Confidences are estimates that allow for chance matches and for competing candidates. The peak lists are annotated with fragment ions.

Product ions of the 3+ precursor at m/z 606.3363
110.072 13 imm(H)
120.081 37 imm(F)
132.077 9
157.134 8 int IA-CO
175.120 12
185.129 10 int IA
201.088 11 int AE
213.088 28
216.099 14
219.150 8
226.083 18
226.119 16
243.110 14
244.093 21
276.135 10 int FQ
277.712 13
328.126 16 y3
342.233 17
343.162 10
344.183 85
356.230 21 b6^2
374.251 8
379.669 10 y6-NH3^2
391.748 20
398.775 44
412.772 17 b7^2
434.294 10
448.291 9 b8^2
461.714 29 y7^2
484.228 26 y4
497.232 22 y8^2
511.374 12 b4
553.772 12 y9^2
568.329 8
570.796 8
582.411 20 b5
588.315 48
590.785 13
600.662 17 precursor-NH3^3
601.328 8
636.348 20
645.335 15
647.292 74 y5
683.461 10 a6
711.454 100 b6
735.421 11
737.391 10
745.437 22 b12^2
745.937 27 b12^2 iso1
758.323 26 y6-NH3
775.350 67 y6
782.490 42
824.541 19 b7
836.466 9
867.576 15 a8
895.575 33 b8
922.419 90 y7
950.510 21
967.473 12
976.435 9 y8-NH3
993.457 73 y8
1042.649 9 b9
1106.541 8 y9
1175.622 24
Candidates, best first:
  RKLIAEIAFQYRHGD [99%]
PTMs: none
Chemical formula: C82H129N25O22
Error: +7.0 ppm
Intensity explained: 60%
Bond coverage: 9 of 14
Precursor neutral mass: 1815.987 Da
Stretches of unproven order: R1-I4, H13-D15

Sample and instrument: This sample is of Homo sapiens origin. Acquired with HCD fragmentation.